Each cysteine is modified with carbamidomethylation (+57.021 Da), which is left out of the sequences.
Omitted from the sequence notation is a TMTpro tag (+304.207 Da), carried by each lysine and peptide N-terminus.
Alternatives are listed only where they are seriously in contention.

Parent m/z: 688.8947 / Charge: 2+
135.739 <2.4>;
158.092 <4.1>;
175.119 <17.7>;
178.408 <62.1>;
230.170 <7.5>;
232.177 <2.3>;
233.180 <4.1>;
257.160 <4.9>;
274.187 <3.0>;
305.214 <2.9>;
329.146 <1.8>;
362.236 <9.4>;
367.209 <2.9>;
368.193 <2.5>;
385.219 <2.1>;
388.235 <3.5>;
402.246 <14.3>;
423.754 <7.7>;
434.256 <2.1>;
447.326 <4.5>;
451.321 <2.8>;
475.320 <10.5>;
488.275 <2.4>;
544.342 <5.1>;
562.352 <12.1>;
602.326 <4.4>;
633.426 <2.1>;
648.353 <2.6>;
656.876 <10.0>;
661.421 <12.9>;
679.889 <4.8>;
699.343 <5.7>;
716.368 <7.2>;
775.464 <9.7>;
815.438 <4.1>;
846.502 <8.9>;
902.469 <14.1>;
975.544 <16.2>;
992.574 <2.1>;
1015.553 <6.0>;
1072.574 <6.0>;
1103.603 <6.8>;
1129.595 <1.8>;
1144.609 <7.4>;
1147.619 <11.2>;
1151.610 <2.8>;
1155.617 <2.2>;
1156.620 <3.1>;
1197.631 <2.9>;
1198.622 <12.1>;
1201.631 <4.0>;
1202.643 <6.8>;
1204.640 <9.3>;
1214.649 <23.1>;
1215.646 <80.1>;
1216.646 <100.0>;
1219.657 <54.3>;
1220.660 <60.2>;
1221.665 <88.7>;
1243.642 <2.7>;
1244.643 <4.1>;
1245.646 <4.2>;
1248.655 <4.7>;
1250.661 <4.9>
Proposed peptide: GISVNAEQVR, very strong, 99%
Mods: only the fixed ones; Elemental formula: C52[13C]7H102N16[15N]2O19; Residues whose order the peaks leave open: none
Peak assignments:
135.739 <2.4> unassigned;
158.092 <4.1> y(1)-NH3;
175.119 <17.7> y(1);
178.408 <62.1> unassigned;
230.170 <7.5> unassigned;
232.177 <2.3> unassigned;
233.180 <4.1> unassigned;
257.160 <4.9> y(2)-NH3;
274.187 <3.0> y(2);
305.214 <2.9> tag ion;
329.146 <1.8> int. AEQ;
362.236 <9.4> b(1);
367.209 <2.9> unassigned;
368.193 <2.5> unassigned;
385.219 <2.1> y(3)-NH3;
388.235 <3.5> unassigned;
402.246 <14.3> y(3);
423.754 <7.7> unassigned;
434.256 <2.1> unassigned;
447.326 <4.5> a(2);
451.321 <2.8> unassigned;
475.320 <10.5> b(2);
488.275 <2.4> unassigned;
544.342 <5.1> b(3)-H2O;
562.352 <12.1> b(3);
602.326 <4.4> y(5);
633.426 <2.1> a(4);
648.353 <2.6> unassigned;
656.876 <10.0> unassigned;
661.421 <12.9> b(4);
679.889 <4.8> p-H2O^2+;
699.343 <5.7> y(6)-NH3;
716.368 <7.2> y(6);
775.464 <9.7> b(5);
815.438 <4.1> y(7);
846.502 <8.9> b(6);
902.469 <14.1> y(8);
975.544 <16.2> b(7);
992.574 <2.1> unassigned;
1015.553 <6.0> y(9);
1072.574 <6.0> unassigned;
1103.603 <6.8> b(8);
1129.595 <1.8> unassigned;
1144.609 <7.4> unassigned;
1147.619 <11.2> unassigned;
1151.610 <2.8> unassigned;
1155.617 <2.2> unassigned;
1156.620 <3.1> unassigned;
1197.631 <2.9> unassigned;
1198.622 <12.1> unassigned;
1201.631 <4.0> unassigned;
1202.643 <6.8> unassigned;
1204.640 <9.3> unassigned;
1214.649 <23.1> unassigned;
1215.646 <80.1> unassigned;
1216.646 <100.0> unassigned;
1219.657 <54.3> unassigned;
1220.660 <60.2> unassigned;
1221.665 <88.7> unassigned;
1243.642 <2.7> unassigned;
1244.643 <4.1> unassigned;
1245.646 <4.2> unassigned;
1248.655 <4.7> unassigned;
1250.661 <4.9> unassigned

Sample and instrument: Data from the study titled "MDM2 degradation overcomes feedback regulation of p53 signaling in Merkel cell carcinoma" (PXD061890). Taxonomy: Homo sapiens. The study tests whether degrading MDM2 (KTX-049, KT-253) activates p53 more potently than inhibiting it (DS-3032) in Merkel cell carcinoma. In this dataset, virus-positive MCC cell lines MKL-1 and WaGa were treated in triplicate with DMSO, KTX-049 or DS-3032 for 1 or 24 h. Their proteomes were profiled by TMT multiplexing, with each run being one fraction of a cell-line plex. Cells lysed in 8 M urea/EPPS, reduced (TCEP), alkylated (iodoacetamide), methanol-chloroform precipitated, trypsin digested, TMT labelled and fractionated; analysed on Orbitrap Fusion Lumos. Proteins were subjected to digestion with trypsin. Which instrument and fragmentation? Orbitrap Fusion Lumos and HCD.